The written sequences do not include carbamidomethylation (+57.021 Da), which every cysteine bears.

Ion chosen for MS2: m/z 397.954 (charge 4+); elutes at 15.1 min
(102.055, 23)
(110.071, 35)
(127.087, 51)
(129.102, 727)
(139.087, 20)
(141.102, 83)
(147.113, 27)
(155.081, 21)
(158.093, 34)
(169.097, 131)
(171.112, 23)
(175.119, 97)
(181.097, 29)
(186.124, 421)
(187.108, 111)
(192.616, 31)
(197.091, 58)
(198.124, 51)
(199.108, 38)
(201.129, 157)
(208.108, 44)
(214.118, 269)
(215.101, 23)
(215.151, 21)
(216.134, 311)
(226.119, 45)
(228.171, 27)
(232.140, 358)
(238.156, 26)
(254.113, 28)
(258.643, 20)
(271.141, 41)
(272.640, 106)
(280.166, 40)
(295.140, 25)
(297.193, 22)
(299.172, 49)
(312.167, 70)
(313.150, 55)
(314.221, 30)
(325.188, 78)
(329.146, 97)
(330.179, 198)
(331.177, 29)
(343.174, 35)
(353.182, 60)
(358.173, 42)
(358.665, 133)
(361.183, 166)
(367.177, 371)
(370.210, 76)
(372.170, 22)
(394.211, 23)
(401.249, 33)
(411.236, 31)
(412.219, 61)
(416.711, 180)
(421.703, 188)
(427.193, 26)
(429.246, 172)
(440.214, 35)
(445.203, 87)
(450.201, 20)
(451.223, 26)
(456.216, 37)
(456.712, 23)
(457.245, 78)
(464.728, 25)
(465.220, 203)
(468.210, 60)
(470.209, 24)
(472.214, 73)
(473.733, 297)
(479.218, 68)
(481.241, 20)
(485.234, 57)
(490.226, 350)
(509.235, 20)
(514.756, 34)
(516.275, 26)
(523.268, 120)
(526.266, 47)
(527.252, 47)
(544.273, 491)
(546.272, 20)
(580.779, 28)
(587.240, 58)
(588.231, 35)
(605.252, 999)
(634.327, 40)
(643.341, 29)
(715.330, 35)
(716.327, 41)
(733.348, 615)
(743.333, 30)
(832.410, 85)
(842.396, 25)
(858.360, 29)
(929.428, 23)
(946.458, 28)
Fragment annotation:
immonium E: 102.06
y1-NH3: 158.09
y1: 175.12
y3^2: 181.10
internal NV-CO: 186.12
internal VD-CO: 187.11
b2-H2O: 198.12
b2-NH3: 199.11
internal NV: 214.12
internal VD: 215.10
b2: 216.13
internal VK: 228.17
y2: 232.14
b5^2: 272.64
b3-H2O: 312.17
b3-NH3: 313.15
internal NVD: 329.15
b3: 330.18
y3-H2O: 343.17
y6-H2O^2: 358.17
y6-NH3^2: 358.67
y3: 361.18
y6^2: 367.18
a4: 401.25
b4-H2O: 411.24
b4-NH3: 412.22
y7^2: 416.71
b4: 429.25
y8-H2O^2: 464.73
y8-NH3^2: 465.22
y4-H2O: 472.21
y8^2: 473.73
y4: 490.23
y9-NH3^2: 514.76
a5: 516.28
y9^2: 523.27
b5-H2O: 526.27
b5: 544.27
y10^2: 580.78
y5-H2O: 587.24
y5-NH3: 588.23
y5: 605.25
b6: 643.34
y6-H2O: 715.33
y6-NH3: 716.33
y6: 733.35
y7: 832.41
y8-NH3: 929.43
y8: 946.46
Assignment: SKNVDVNVKDEEGR
Conf.: confident
Mods: none | Formula: C64H109N21O26 | Theoretical neutral mass: 1587.7853 Da | Matched intensity: 70% | Backbone bonds with an ion: 12 of 13

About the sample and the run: Sample conditions: run type: standard. Spectra were acquired by HCD fragmentation. Origin: chemical peptide synthesis.